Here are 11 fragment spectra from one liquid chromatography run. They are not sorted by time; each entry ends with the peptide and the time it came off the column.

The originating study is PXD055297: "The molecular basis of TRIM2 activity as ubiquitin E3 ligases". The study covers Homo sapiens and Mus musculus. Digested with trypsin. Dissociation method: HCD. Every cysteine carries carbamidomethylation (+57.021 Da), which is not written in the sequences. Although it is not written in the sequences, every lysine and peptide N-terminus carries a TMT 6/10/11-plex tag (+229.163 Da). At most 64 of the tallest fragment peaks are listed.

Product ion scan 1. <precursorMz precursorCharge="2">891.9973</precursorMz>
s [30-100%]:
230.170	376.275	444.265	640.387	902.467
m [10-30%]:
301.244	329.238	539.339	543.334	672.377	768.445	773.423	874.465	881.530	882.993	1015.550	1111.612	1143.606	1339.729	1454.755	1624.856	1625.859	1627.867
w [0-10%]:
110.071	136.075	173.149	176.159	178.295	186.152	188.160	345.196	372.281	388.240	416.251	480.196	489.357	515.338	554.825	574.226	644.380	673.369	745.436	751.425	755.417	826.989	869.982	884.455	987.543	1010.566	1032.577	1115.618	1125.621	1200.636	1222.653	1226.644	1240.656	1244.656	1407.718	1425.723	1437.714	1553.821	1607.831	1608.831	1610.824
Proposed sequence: VDVETELQTYK (99%)
Explained peaks:
230.170: intact tag
444.265: b(2)
376.275: y(1)
902.467: b(6)
640.387: y(3)
672.377: b(4)
329.238: b(1)
539.339: y(2)
301.244: a(1)
1015.550: b(7)
543.334: b(3)
768.445: y(4)
881.530: y(5)
1143.606: b(8)
1111.612: y(7)
1339.729: y(9)
882.993: precursor-H2O++
773.423: b(5)
1454.755: y(10)
1010.566: y(6)
1240.656: y(8)
1244.656: b(9)
884.455: b(6)-H2O
644.380: a(4)
515.338: a(3)
1226.644: b(9)-H2O
751.425: y(4)-NH3
755.417: b(5)-H2O
136.075: immonium Y
1115.618: a(8)
1222.653: y(8)-H2O
1407.718: b(10)
Retention time: 66.8 min

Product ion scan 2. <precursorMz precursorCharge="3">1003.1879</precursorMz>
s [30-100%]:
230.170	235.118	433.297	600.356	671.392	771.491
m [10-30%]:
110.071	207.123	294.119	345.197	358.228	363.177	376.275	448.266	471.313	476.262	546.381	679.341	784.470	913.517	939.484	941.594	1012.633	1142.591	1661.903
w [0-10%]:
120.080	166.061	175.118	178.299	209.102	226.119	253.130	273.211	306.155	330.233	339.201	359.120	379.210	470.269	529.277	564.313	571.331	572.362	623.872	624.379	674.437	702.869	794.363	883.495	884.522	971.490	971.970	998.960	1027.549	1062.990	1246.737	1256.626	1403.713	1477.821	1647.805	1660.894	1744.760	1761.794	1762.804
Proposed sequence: QLEALENDNFQDDPHAGLPQLGK (99%)
Explained peaks:
771.491: y(5)
230.170: intact tag
235.118: internal PH
600.356: b(3)
671.392: b(4)
433.297: y(2)
358.228: b(1)
784.470: b(5)
941.594: y(7)
546.381: y(3)
1012.633: y(8)
376.275: y(1)
913.517: b(6)
471.313: b(2)
476.262: internal PHAGL
207.123: internal PH-CO
1142.591: b(8)
363.177: internal PHAG
110.071: immonium H
1762.804: b(13) isotope
1256.626: b(9)
226.119: internal PQ
624.379: y(10)++ isotope
330.233: a(1)
1761.794: b(13)
1027.549: b(7)
1246.737: y(10)
674.437: y(4)
623.872: y(10)++
306.155: internal PHA
120.080: immonium F
209.102: internal HA
339.201: internal LPQ
379.210: internal HAGL
1744.760: b(13)-NH3
572.362: a(3)
359.120: internal END
1403.713: b(10)
Retention time: 73.8 min

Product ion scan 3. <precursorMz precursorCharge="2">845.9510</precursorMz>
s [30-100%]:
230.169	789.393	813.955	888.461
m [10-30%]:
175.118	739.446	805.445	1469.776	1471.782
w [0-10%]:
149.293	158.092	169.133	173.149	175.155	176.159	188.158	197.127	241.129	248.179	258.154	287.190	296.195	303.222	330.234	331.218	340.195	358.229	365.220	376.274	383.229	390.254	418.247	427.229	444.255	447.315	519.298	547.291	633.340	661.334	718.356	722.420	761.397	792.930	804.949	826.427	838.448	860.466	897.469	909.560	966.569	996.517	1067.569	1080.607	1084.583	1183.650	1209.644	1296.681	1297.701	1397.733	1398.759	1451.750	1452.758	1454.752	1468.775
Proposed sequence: TSENGAVPVVSVM(ox)R (99%)
Explained peaks:
813.955: precursor-CH4SO++
888.461: b(7)
230.169: intact tag
789.393: b(6)
739.446: y(7)-CH4SO
175.118: y(1)
718.356: b(5)
331.218: b(1)
1296.681: y(13)-CH4SO
761.397: a(6)
547.291: b(3)
860.466: a(7)
966.569: y(10)-CH4SO
1080.607: y(11)-CH4SO
303.222: a(1)
519.298: a(3)
1084.583: b(9)
1183.650: b(10)
418.247: b(2)
444.255: y(4)-CH4SO
390.254: a(2)
296.195: internal VPV
661.334: b(4)
383.229: internal PVVS
633.340: a(4)
258.154: y(2)-CH4SO
158.092: y(1)-NH3
Retention time: 41.5 min

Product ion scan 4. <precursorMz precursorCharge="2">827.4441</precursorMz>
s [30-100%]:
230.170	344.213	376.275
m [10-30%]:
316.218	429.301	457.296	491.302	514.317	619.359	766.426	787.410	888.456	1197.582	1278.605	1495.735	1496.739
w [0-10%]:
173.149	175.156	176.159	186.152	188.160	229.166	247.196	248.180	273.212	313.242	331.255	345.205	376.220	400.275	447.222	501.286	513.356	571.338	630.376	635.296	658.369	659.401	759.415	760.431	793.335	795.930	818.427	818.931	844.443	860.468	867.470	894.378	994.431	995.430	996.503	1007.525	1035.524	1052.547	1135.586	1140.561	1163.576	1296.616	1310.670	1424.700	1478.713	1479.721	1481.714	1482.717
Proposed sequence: NIGGSETFQDK (99%)
Explained peaks:
230.170: intact tag
376.275: y(1)
344.213: b(1)
429.301: a(2)
457.296: b(2)
1197.582: y(9)
787.410: b(6)
316.218: a(1)
1278.605: b(10)
491.302: y(2)
888.456: b(7)
766.426: y(4)
619.359: y(3)
514.317: b(3)
867.470: y(5)
818.931: precursor-NH3++
571.338: b(4)
658.369: b(5)
759.415: a(6)
1310.670: y(10)
1035.524: b(8)
630.376: a(5)
1140.561: y(8)
860.468: a(7)
1163.576: b(9)
818.427: precursor-H2O++
996.503: y(6)
1007.525: a(8)
1135.586: a(9)
Retention time: 43.4 min

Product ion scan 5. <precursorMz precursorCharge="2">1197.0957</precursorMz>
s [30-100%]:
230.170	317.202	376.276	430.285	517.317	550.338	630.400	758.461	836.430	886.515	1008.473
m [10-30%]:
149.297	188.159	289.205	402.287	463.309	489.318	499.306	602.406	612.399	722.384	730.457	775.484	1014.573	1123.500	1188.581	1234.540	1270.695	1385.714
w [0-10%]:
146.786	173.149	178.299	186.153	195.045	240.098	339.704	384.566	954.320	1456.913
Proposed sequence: SLSLQQQQQDGDNGDSSK (99%)
Explained peaks:
550.338: y(3)
230.170: intact tag
517.317: b(3)
758.461: b(5)
1008.473: y(8)
836.430: y(6)
630.400: b(4)
317.202: b(1)
886.515: b(6)
430.285: b(2)
376.276: y(1)
1188.581: precursor-NH3++
1014.573: b(7)
722.384: y(5)
463.309: y(2)
1123.500: y(9)
402.287: a(2)
499.306: b(3)-H2O
602.406: a(4)
1385.714: b(10)
1270.695: b(9)
289.205: a(1)
489.318: a(3)
612.399: b(4)-H2O
1234.540: y(10)-NH3
Retention time: 37.3 min

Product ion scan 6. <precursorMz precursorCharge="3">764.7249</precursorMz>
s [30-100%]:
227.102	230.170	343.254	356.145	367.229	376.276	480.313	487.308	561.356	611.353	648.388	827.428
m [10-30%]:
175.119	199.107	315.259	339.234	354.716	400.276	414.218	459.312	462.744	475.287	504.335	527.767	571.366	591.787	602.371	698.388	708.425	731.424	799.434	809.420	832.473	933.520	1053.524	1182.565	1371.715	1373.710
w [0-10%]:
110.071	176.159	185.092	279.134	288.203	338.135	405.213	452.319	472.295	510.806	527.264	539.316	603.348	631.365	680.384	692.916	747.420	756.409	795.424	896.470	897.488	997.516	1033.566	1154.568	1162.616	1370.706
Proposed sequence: HIMSEPEEITTM(ox)SGQK (99%)
Explained peaks:
230.170: intact tag
827.428: b(5)
487.308: y(2)-NH3
648.388: y(4)
367.229: b(1)
356.145: internal EPE
376.276: y(1)
561.356: y(3)
480.313: b(2)
227.102: internal EP
611.353: b(3)
731.424: y(5)-CH4SO
1182.565: b(8)
698.388: b(4)
933.520: y(7)-CH4SO
832.473: y(6)-CH4SO
799.434: a(5)
504.335: y(2)
1053.524: b(7)
591.787: b(8)++
199.107: internal EP-CO
462.744: b(6)++
809.420: b(5)-H2O
527.767: b(7)++ isotope
414.218: b(5)++
339.234: a(1)
527.264: b(7)++
795.424: y(5)
896.470: y(6)
997.516: y(7)
405.213: b(5)-H2O++
452.319: a(2)
338.135: internal EPE-H2O
1154.568: a(8)
110.071: immonium H
631.365: y(4)-NH3
Retention time: 43.6 min

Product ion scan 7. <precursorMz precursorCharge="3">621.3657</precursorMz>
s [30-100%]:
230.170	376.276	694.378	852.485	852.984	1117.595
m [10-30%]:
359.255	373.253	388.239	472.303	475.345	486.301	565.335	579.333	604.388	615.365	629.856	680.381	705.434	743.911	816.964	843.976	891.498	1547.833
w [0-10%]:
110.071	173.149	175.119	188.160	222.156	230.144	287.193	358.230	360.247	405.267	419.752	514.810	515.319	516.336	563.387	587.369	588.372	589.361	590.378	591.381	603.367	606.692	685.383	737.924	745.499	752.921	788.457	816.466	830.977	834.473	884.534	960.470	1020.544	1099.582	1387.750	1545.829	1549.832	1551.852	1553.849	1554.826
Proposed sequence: GTKPEGETEVK (99%)
Explained peaks:
230.170: intact tag
694.378: b(9)++
376.276: y(1)
1117.595: y(8)
486.301: b(5)++
475.345: y(2)
579.333: b(7)++
705.434: y(4)
891.498: y(6)
373.253: b(3)++
615.365: precursor-H2O+++
388.239: b(2)
604.388: y(3)
629.856: b(8)++
743.911: b(10)++
745.499: b(3)
287.193: b(1)
514.810: b(6)++
788.457: y(10)++
816.466: y(5)-H2O
1020.544: y(7)
360.247: a(2)
1099.582: y(8)-H2O
834.473: y(5)
737.924: y(9)++
1387.750: b(9)
Retention time: 27.4 min

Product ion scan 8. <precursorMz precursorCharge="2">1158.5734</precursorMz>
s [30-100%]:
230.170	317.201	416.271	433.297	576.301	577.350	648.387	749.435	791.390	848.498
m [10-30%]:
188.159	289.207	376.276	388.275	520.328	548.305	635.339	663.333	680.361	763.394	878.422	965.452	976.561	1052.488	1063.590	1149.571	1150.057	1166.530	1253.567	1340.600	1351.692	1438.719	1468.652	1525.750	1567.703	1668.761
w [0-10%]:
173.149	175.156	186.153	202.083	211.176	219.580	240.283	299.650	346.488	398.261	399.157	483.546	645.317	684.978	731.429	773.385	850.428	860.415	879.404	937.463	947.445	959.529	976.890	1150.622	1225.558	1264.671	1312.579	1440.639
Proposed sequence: SVCSQSSSNSSQVTAGSGK (99%)
Explained peaks:
230.170: intact tag
749.435: y(6)
577.350: y(4)
317.201: b(1)
648.387: y(5)
576.301: b(3)
416.271: b(2)
791.390: b(5)
433.297: y(2)
848.498: y(7)
388.275: a(2)
376.276: y(1)
520.328: y(3)
878.422: b(6)
1166.530: b(9)
1468.652: b(12)
663.333: b(4)
965.452: b(7)
548.305: a(3)
1150.057: precursor-NH3++
289.207: a(1)
763.394: a(5)
1063.590: y(9)
1052.488: b(8)
1525.750: y(14)
1340.600: b(11)
1149.571: precursor-H2O++
635.339: a(4)
1438.719: y(13)
1668.761: b(14)
976.561: y(8)
1351.692: y(12)
1253.567: b(10)
1150.622: y(10)
937.463: a(7)
860.415: b(6)-H2O
398.261: b(2)-H2O
1264.671: y(11)
850.428: a(6)
731.429: y(6)-H2O
1225.558: a(10)
947.445: b(7)-H2O
645.317: b(4)-H2O
773.385: b(5)-H2O
959.529: y(8)-NH3
202.083: internal SN
Retention time: 24.4 min

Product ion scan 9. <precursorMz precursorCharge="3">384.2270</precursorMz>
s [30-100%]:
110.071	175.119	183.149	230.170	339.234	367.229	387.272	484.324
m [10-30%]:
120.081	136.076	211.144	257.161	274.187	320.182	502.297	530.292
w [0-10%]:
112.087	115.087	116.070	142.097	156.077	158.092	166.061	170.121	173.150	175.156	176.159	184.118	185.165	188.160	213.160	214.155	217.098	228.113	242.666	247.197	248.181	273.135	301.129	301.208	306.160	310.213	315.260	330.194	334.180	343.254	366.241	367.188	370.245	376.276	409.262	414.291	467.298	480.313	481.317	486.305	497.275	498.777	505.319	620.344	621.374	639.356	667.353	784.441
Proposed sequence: HYHPIVR (99%)
Explained peaks:
367.229: b(1)
110.071: immonium H
230.170: intact tag
484.324: y(4)
175.119: y(1)
183.149: internal PI-CO
387.272: y(3)
339.234: a(1)
530.292: b(2)
211.144: internal PI
274.187: y(2)
502.297: a(2)
136.076: immonium Y
257.161: y(2)-NH3
242.666: y(4)++
467.298: y(4)-NH3
158.092: y(1)-NH3
273.135: internal YH-CO
185.165: internal IV-CO
213.160: internal IV
310.213: internal PIV
370.245: y(3)-NH3
184.118: b(1)++
639.356: a(3)
301.129: internal YH
667.353: b(3)
784.441: y(6)
112.087: immonium R-NH3
334.180: b(3)++
Retention time: 18.5 min

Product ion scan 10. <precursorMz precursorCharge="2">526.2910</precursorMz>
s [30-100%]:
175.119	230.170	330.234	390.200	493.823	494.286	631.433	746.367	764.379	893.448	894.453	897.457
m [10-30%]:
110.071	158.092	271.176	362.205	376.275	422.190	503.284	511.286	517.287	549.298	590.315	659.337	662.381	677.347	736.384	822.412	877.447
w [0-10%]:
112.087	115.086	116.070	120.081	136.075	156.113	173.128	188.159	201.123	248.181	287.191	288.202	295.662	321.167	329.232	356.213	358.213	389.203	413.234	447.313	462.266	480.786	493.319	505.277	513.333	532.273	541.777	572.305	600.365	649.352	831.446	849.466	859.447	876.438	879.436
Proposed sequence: CLSSSLR (95%)
Explained peaks:
175.119: y(1)
230.170: intact tag
764.379: b(5)
390.200: b(1)
746.367: b(5)-H2O
677.347: b(4)
517.287: precursor-H2O++
590.315: b(3)
158.092: y(1)-NH3
662.381: y(6)
503.284: b(2)
659.337: b(4)-H2O
362.205: a(1)
736.384: a(5)
549.298: y(5)
271.176: y(2)-NH3
288.202: y(2)
859.447: b(6)-H2O
649.352: a(4)
112.087: immonium R-NH3
462.266: y(4)
572.305: b(3)-H2O
532.273: y(5)-NH3
Retention time: 31.2 min

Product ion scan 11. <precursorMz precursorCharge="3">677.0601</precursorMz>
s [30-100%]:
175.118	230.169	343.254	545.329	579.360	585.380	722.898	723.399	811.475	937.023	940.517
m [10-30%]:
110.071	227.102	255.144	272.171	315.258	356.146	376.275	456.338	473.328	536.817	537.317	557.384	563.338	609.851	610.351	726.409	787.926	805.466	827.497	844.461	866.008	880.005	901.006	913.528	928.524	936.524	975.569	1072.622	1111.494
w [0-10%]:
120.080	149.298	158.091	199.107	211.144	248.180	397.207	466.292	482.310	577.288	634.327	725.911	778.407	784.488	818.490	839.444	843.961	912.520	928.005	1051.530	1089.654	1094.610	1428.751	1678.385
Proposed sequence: LLEPEEPGLSRPPLPR (99%)
Explained peaks:
545.329: y(10)++
585.380: b(3)
723.399: y(13)++ isotope
230.169: intact tag
579.360: y(5)
722.898: y(13)++
343.254: b(1)
940.517: b(6)
175.118: y(1)
811.475: b(5)
1072.622: y(10)-NH3
456.338: b(2)
537.317: y(10)-NH3++ isotope
805.466: y(7)-NH3
315.258: a(1)
726.409: b(11)++ isotope
227.102: internal EP
255.144: y(2)-NH3
609.851: y(11)++
975.569: y(9)-NH3
356.146: internal EPE
536.817: y(10)-NH3++
272.171: y(2)
557.384: a(3)
913.528: a(6) isotope
725.911: b(11)++
912.520: a(6)
1089.654: y(10)
843.961: y(15)++
211.144: internal PL
199.107: internal EP-CO
158.091: y(1)-NH3
778.407: y(14)-H2O++
397.207: internal EPGL
482.310: y(4)
Retention time: 64.8 min